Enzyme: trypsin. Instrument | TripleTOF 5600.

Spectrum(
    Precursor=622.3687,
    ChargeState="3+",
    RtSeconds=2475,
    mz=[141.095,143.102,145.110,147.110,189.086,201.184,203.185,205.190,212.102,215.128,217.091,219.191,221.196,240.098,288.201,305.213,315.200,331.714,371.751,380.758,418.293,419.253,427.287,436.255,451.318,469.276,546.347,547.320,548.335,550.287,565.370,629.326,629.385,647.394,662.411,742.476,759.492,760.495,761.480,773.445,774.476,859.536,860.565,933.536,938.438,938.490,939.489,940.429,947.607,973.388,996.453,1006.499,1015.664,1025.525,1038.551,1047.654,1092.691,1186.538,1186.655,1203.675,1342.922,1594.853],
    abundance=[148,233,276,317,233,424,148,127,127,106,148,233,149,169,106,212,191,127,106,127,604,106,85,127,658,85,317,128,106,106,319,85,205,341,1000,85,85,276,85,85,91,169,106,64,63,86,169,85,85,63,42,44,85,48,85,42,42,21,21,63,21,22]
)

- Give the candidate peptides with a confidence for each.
  [iTRAQ8plex]-LQTLVSEQPNK[iTRAQ8plex]
Conf.: secure

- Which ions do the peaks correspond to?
  internal-PN (212.102), cleaved tag (305.213), y3^2 (331.714), b1 (418.293), y1 (451.318), b2 (546.347), y2-NH3 (548.335), y2 (565.370), b3-H2O (629.385), b3 (647.394), y3 (662.411), b4-H2O (742.476), b4 (760.495), y4-NH3 (773.445), b8-NH3 (1186.655), b8 (1203.675)

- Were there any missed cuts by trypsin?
  Zero missed sites.